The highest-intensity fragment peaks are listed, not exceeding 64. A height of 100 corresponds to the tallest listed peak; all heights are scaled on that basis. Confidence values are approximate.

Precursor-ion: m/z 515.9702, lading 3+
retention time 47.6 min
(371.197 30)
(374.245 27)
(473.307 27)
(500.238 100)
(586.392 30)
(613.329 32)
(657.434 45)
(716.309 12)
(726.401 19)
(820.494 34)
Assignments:
y3 +VQK	374.245
y4 +V	473.307
y5 +L	586.392
y6 +A	657.434
y7 +Y	820.494
b3 +(+57.02)-ALE	371.197
b4 +E	500.238
b5 +I	613.329
b6 +L	726.401
Suggested sequence: (+57.02)-ALEEILYALVVQK
Match confidence: moderate, 70%
Observed mass: 1544.889 Da

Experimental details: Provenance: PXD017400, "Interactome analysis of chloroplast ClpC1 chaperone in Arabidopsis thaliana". The sample was sourced from Arabidopsis thaliana. Conditions of this sample: material: rosette leaf, StrepTactin affinity eluate. Protease used: trypsin. Measured on Q Exactive.